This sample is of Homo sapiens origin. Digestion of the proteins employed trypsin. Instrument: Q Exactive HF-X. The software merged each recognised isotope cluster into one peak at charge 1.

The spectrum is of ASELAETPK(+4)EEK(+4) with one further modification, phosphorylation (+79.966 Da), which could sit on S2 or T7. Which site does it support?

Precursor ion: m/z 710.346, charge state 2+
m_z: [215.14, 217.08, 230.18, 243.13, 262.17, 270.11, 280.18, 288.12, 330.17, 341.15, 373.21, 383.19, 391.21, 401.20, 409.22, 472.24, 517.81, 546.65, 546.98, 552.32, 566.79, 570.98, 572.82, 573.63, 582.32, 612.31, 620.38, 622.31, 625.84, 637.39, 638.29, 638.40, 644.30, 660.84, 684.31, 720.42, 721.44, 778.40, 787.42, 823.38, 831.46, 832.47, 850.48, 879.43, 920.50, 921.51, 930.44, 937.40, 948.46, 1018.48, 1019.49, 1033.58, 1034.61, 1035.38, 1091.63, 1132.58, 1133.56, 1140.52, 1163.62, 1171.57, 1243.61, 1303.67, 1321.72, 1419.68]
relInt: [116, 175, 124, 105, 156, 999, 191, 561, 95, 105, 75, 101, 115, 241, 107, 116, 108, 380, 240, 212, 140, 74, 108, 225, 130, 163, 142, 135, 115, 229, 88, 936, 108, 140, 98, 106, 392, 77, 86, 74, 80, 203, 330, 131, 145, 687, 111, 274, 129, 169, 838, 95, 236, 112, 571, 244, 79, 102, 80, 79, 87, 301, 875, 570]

The fragment evidence, b3 at 288.12, y8 at 1019.49 and y9 at 1132.58, agrees with T7 but not with S2. T7 carries the modification: ASELAET(ph)PK(+4)EEK(+4).

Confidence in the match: very high, 99%
Assigned peaks:
- y2, 280.18
- y3, 409.22
- y5, 638.40
- y7, 948.46
- y8, 1019.49
- y9, 1132.58
- y9 2+, 566.79
- b3, 288.12
- b4, 401.20
- b5, 472.24
- b10, 1140.52
- y2-H2O, 262.17
- y3-H2O, 391.21
- y5-H2O, 620.38
- y6-H3PO4, 721.44
- y7-H3PO4, 850.48
- y7-H2O, 930.44
- y8-H3PO4, 921.51
- y9-H3PO4, 1034.61
- y9-H3PO4 2+, 517.81
- y10-H3PO4, 1163.62
- y10-H2O, 1243.61
- y10-H3PO4 2+, 582.32
- y10-H2O 2+, 622.31
- y11-H3PO4 2+, 625.84
- b3-H2O, 270.11
- b4-H2O, 383.19
- b7-H3PO4, 684.31
- b11-H3PO4, 1171.57
- a4, 373.21
- parent, 1419.68
- EL-CO internal, 215.14
- SE internal, 217.08
- PK(+4) internal, 230.18
- EL internal, 243.13
- SEL internal, 330.17